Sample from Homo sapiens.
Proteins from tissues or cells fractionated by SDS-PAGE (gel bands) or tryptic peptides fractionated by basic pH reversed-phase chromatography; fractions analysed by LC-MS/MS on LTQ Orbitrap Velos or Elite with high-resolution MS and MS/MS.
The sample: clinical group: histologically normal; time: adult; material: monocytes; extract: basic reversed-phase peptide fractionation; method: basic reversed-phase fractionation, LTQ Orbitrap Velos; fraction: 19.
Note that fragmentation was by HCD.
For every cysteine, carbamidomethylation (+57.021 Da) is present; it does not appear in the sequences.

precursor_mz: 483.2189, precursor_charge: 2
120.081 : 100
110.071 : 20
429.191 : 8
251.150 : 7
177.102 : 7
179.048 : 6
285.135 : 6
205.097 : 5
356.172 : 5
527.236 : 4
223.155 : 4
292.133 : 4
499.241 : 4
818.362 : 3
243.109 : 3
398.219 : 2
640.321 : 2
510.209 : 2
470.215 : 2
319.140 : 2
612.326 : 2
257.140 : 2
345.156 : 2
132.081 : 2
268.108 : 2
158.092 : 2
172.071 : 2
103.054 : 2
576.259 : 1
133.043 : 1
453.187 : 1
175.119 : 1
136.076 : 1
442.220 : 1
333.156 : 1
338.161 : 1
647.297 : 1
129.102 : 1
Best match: FGNAFHLC
Assignment confidence: high, 99%
Modified residues: only the fixed ones | Chemical formula: C44H60N12O11S | Calculated monoisotopic mass: 964.4225 Da | Error: +0.8 ppm | Bonds covered: 7 of 7 | Species: Homo sapiens
Fragment ions:
m/z 110.07: imm H
m/z 120.08: imm F
m/z 133.04: imm C(cam)
m/z 172.07: int GN
m/z 177.10: a2
m/z 179.05: y1
m/z 205.10: b2
m/z 223.16: int HL-CO
m/z 243.11: int GNA
m/z 251.15: int HL
m/z 257.14: int FH-CO
m/z 285.14: int FH
m/z 292.13: y2
m/z 319.14: b3
m/z 333.16: int NAF
m/z 356.17: int AFH
m/z 398.22: int FHL
m/z 429.19: y3
m/z 470.22: int NAFH
m/z 576.26: y4
m/z 647.30: y5
m/z 818.36: y7